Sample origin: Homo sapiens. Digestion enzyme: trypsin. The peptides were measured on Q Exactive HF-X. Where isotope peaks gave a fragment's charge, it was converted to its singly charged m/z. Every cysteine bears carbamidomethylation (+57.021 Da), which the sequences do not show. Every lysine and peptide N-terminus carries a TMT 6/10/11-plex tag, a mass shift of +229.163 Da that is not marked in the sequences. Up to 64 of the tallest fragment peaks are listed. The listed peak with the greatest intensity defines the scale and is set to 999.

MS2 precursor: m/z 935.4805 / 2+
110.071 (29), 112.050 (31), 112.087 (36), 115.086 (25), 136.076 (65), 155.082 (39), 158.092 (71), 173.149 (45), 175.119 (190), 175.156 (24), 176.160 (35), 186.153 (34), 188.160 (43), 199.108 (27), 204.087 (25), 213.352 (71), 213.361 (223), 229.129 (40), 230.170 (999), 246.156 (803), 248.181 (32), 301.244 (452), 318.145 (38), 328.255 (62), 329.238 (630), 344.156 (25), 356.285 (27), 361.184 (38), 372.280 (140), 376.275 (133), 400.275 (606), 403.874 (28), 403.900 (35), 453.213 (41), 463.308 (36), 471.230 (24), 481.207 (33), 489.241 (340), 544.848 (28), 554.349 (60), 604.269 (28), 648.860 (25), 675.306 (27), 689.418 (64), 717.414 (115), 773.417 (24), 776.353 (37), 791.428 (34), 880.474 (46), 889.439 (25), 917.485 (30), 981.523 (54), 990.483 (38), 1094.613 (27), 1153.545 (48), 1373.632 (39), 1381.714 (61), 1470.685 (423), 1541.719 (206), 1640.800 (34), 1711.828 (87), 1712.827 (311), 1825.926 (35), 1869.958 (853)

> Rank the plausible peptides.
VAPGYYTLTADQDAR (0.99)

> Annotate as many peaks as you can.
230.170,tag ion
1869.958,p
246.156,y_2
329.238,b_1
400.275,b_2
301.244,a_1
1470.685,y_13
489.241,y_4
1541.719,y_14
175.119,y_1
372.280,a_2
717.414,b_5
158.092,y_1-NH3
136.076,Imm-Y
689.418,a_5
1381.714,b_11
554.349,b_4
981.523,b_7
1153.545,y_10
880.474,b_6
229.129,y_2-NH3
155.082,internal-PG
1373.632,y_12
361.184,y_3
990.483,y_9
318.145,internal-PGY
776.353,y_7
112.087,Imm-R-NH3
481.207,internal-PGYY
604.269,y_5
675.306,y_6
1094.613,b_8
889.439,y_8
344.156,y_3-NH3
471.230,y_4-H2O

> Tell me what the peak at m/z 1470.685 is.
At m/z 1470.685 the ion is y_13, which denotes the last 13 residues (PGYYTLTADQDAR), charge 1+.

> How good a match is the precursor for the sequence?
The deviation from the calculated m/z of 935.4808 is -0.4 ppm.

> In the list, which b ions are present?
b1, b2, b4, b5, b6, b7, b8 and b11.